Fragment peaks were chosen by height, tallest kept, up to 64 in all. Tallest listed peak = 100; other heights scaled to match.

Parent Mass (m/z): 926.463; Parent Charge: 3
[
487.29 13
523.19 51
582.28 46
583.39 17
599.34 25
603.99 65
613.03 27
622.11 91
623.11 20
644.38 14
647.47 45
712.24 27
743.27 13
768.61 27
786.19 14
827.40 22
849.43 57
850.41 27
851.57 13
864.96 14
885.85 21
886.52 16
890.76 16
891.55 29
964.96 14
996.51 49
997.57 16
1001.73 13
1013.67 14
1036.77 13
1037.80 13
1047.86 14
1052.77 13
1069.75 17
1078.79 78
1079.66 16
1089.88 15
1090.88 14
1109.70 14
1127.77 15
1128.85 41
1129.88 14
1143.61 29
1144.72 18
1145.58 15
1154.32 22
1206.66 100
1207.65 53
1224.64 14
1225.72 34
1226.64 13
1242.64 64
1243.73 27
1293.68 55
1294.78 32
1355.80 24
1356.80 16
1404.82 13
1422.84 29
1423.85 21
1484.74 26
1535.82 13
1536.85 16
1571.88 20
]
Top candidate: QAATNIIDSDNVIESPIFNIVNM[Oxidation]DK - 0.98
Monoisotopic mass: 2776.3589 Da | Organism: Mesomycoplasma hyopneumoniae | Measured neutral mass: 2776.367 Da | Order not fixed by the main ion series: Q1-I6, I7-D8, S9-N11, N19-I20, N22-K25
What each peak is:
y4	523.19
b6-17	582.28
b6-17 iso1	583.39
b6	599.34
y10(2+)	603.99
b12-18(2+)	613.03
b12(2+)	622.11
y11(2+)	647.47
y13(2+)	768.61
b8	827.40
y7	849.43
y7 iso1	850.41
a9	886.52
b17(2+)	891.55
b18(2+)	964.96
y8	996.51
y8 iso1	997.57
b20-18(2+)	1069.75
b20(2+)	1078.79
y9	1109.70
b11	1143.61
b11 iso1	1144.72
y10	1206.66
y10 iso1	1207.65
b12-18	1224.64
b12	1242.64
b12 iso1	1243.73
y11	1293.68
y11 iso1	1294.78
b13	1355.80
b13 iso1	1356.80
y12	1422.84
y12 iso1	1423.85
b14	1484.74
y13	1535.82
b15	1571.88

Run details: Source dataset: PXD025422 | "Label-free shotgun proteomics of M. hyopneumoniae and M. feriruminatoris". The study's record names Mesomycoplasma hyopneumoniae 232 and Mycoplasma feriruminatoris. Sample conditions: strain: 232; material: cells; medium: Hayflick medium without glucose with 0.5% sodium pyruvate; time: 48 h growth. The digest was prepared with trypsin. Fragmentation: CID; instrument: LTQ Orbitrap Velos. The fragment scans are low resolution (about ±0.5 m/z).